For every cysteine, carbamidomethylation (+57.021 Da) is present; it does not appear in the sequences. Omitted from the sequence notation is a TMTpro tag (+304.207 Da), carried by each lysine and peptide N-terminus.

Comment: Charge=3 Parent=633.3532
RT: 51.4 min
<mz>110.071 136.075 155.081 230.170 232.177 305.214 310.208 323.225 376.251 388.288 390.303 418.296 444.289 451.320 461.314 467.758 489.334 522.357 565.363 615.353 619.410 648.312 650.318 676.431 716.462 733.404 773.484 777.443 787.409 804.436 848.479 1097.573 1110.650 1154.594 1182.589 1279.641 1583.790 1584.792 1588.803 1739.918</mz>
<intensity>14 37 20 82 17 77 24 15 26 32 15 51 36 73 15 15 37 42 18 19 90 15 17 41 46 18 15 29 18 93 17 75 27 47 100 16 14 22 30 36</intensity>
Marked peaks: immonium Y at 136.075, tag ion at 305.214, y_3(2+) at 310.208, y_1 at 451.320, b_1 at 461.314, y_2 at 522.357, y_3 at 619.410, y_4 at 716.462, y_5 at 773.484, b_4-NH3 at 787.409, b_4 at 804.436, a_8 at 1154.594, b_8 at 1182.589, b_9 at 1279.641
Best candidate: RPMDGTYGPPAK
Confidence: confident
Mods: only the fixed ones; Chemical formula: C72[13C]14H138N18[15N]4O23S; Calculated mass: 1897.0377 Da; Source protein: AT-rich interactive domain-containing protein 1A (Arid1a, A2BH40); Position in protein: 1372-1383; Order taken from the database: P2-D4, G5-Y7

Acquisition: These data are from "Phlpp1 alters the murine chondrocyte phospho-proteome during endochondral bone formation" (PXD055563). Organism(s): Mus musculus. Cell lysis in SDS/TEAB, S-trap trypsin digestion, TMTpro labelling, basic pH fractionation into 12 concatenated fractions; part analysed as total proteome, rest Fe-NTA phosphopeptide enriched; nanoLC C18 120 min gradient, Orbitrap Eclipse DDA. The sample: material: chondrocytes; extract: total protein (unenriched); fraction: 08. Protein digestion was performed with trypsin.